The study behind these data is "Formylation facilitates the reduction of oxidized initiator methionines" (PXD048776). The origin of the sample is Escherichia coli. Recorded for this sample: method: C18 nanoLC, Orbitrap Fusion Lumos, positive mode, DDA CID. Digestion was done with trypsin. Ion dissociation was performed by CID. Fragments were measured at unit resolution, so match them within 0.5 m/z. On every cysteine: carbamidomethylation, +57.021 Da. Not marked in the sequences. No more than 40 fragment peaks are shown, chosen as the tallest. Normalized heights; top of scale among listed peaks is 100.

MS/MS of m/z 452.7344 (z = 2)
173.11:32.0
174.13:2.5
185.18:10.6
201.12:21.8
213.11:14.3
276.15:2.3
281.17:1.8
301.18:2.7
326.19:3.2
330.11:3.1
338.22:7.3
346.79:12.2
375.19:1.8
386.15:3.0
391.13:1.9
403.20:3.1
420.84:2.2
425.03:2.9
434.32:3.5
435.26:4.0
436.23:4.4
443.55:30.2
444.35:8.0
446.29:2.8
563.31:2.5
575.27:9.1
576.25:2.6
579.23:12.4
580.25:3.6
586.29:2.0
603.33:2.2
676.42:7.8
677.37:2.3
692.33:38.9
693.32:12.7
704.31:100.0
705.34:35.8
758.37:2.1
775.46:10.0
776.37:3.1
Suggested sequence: SIEEAVEK 99%
Formula: C38H65N9O16 | Calculated mass: 903.4549 Da | Cleavages seen: 6 of 7 | From protein: ATP synthase subunit beta (atpD, P0ABB6) | Location: 449-456 | Organism: Escherichia coli | Neutral mass: 903.454 Da | Order not fixed by the main ion series: S1-I2
Annotation: a(2) = 173.11 | b(2) = 201.12 | y(2) = 276.15 | b(3) = 330.11 | y(3) = 375.19 | precursor-H2O^2 = 443.55 | y(4) = 446.29 | y(5) = 575.27 | y(5) isotope = 576.25 | y(6) = 704.31 | y(6) isotope = 705.34 | b(7) = 758.37